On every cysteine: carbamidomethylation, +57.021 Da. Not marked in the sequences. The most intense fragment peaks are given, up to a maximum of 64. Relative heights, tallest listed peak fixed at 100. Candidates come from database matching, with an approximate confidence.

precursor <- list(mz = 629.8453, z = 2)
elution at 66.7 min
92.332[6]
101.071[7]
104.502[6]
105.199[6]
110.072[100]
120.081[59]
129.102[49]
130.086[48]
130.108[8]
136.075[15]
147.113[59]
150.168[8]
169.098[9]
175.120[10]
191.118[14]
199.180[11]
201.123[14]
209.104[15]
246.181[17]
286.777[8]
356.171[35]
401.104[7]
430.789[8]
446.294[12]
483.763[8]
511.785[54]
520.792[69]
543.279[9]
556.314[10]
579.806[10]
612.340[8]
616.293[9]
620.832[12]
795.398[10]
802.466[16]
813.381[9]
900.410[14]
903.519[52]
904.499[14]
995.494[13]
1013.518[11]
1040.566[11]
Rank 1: FAHTNIESLVK (high)
PTMs: none
Formula: C57H91N15O17
Theoretical neutral mass: 1257.6717 Da
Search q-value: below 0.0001
Protein: Protein disulfide-isomerase A3 (Pdia3, P27773)
Location: 184-194
Observed mass: 1257.676 Da
Order not shown by the fragments: N5-E7
Peak labels:
92.332[6] <unknown>
101.071[7] <unknown>
104.502[6] <unknown>
105.199[6] <unknown>
110.072[100] <imm H>
120.081[59] <imm F>
129.102[49] <y1-H2O+>
130.086[48] <y1-NH3+>
130.108[8] <y1-H2O+ 13C>
136.075[15] <unknown>
147.113[59] <y1+>
150.168[8] <unknown>
169.098[9] <unknown>
175.120[10] <unknown>
191.118[14] <a2+>
199.180[11] <unknown>
201.123[14] <SL internal>
209.104[15] <AH internal>
246.181[17] <y2+>
286.777[8] <unknown>
356.171[35] <b3+>
401.104[7] <unknown>
430.789[8] <unknown>
446.294[12] <y4+>
483.763[8] <unknown>
511.785[54] <y9-H2O++>
520.792[69] <y9++>
543.279[9] <unknown>
556.314[10] <y10++>
579.806[10] <unknown>
612.340[8] <unknown>
616.293[9] <unknown>
620.832[12] <p-H2O++>
795.398[10] <unknown>
802.466[16] <y7+>
813.381[9] <b7+>
900.410[14] <b8+>
903.519[52] <y8+>
904.499[14] <unknown>
995.494[13] <b9-H2O+>
1013.518[11] <b9+>
1040.566[11] <y9+>

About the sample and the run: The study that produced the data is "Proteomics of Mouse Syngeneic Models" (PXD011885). Organism: Mus musculus. Lysis in 100 mM sodium carbonate; 20,000 g pellet as membrane fraction solubilised in RIPA; FASP digestion with trypsin/LysC; nano-LC C18 EASY-Spray column on Q Exactive, label-free (LFQ). Sample details: strain: LLCsr; tumor type: lung cancer; extract: membrane-enriched fraction. The protein sample was treated with trypsin for digestion. The spectra come from Q Exactive, and fragmentation was by HCD.